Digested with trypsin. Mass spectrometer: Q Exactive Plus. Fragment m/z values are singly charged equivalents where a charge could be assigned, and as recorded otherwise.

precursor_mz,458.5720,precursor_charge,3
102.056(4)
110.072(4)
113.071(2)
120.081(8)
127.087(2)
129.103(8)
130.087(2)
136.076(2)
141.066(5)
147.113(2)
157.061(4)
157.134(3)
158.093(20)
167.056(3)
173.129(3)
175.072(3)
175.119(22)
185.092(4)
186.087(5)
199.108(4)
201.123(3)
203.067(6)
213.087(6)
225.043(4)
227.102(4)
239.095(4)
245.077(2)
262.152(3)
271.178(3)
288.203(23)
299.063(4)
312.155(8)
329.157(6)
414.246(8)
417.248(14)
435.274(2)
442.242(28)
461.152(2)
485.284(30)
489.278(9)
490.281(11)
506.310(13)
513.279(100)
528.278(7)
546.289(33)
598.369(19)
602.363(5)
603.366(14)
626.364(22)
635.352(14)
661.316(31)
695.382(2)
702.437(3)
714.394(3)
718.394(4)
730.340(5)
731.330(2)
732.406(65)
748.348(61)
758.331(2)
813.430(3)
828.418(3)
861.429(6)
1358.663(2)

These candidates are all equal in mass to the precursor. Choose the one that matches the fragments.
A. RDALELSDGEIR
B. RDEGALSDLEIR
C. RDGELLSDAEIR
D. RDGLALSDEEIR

Which one? D, RDGLALSDEEIR.

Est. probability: 0.99
Labelled peaks: 102.056 immonium E, 158.093 y1-NH3+, 173.129 internal LS-CO, 175.072 internal SD-CO, 175.119 y1+, 201.123 internal LS, 203.067 internal SD, 245.077 internal DE, 271.178 y2-NH3+, 288.203 y2+, 329.157 b3+, 414.246 a4+, 417.248 y3+, 442.242 b4+, 461.152 internal SDEE, 485.284 a5+, 513.279 b5+, 528.278 y4-H2O+, 546.289 y4+, 598.369 a6+, 626.364 b6+, 661.316 y5+, 695.382 b7-H2O+, 730.340 y6-H2O+, 748.348 y6+, 828.418 b8+, 861.429 y7+